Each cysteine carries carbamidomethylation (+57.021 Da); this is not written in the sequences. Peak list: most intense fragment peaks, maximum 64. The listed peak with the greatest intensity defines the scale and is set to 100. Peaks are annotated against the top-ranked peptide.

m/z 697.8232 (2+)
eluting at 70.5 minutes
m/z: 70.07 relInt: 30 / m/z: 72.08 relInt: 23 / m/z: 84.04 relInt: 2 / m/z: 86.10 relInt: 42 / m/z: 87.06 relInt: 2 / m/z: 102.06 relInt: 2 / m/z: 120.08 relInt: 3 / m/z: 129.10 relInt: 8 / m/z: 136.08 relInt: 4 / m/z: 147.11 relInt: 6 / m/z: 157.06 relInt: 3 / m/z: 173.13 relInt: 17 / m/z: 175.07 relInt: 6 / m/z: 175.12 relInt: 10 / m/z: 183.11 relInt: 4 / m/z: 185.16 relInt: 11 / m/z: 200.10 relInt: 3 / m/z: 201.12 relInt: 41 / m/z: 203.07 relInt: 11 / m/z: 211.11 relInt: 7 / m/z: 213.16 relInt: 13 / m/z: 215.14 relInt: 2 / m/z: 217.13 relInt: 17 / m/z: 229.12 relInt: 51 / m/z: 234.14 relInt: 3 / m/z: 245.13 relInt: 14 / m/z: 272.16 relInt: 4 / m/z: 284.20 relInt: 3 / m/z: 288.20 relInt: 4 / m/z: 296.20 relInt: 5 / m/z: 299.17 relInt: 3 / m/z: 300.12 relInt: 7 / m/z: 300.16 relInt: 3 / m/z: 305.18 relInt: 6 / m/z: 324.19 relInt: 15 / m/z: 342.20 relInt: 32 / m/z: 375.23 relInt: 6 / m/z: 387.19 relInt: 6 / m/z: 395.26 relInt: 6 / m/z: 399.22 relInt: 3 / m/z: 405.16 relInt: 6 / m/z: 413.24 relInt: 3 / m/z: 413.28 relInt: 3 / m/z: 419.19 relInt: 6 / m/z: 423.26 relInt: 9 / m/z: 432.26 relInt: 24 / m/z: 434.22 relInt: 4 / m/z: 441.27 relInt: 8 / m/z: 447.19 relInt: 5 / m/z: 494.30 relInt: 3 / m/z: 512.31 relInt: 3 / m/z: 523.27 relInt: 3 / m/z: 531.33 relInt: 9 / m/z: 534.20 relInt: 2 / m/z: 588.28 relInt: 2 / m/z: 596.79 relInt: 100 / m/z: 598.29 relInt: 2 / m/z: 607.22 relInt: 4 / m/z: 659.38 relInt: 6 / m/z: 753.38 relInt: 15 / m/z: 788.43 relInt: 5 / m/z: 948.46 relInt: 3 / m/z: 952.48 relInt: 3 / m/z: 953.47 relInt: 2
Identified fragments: y1 +R at 175.12 | y2 +L at 288.20 | y3 +S at 375.23 | y4 +G at 432.26 | y5 +V at 531.33 | y6 +Q at 659.38 | y7 +E at 788.43 | y8 +C at 948.46 | y10^2+ +PF at 596.79 | b2 +SD at 203.07 | b3 +P at 300.12 | b4 +F at 447.19 | b5 +C at 607.22 | y10-NH3^2+ at 588.28 | a2 at 175.07 | a4 at 419.19 | internal SL-CO at 173.13 | internal SL-H2O at 183.11 | internal SL at 201.12 | internal PF-CO at 217.13 | internal PF at 245.13 | internal PFC at 405.16 | internal PFCE at 534.20 | imm P at 70.07 | imm V at 72.08 | imm E-H2O at 84.04 | imm L/I at 86.10 | imm E at 102.06 | imm F at 120.08
Best hit: SDPFCEQVGSLR
Confidence: 0.99
Formula: C58H91N17O21S; Monoisotopic mass: 1393.6296 Da; Bonds covered: 10 of 11; Protein match: Esterase/lipase (CNAG_00648, J9VEL1); Precursor neutral mass: 1393.632 Da
Probable second peptide in the scan: EVIVAQGVYESAK, charge 2, m/z 696.87; its peaks: y1 at 147.11 | b2 at 229.12 | y3 at 305.18 | b3 at 342.20 | y4 at 434.22 | b4 at 441.27 | b5 at 512.31 | y7 at 753.38 | y9 at 952.48

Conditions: Sampled organism(s): Cryptococcus neoformans VNI. Recorded for this sample: strain: clinical isolate 2807 (VNI); material: cytoplasmic protein extract of yeast cells; medium: minimal medium. The digest was prepared with trypsin. Which instrument? Q Exactive HF.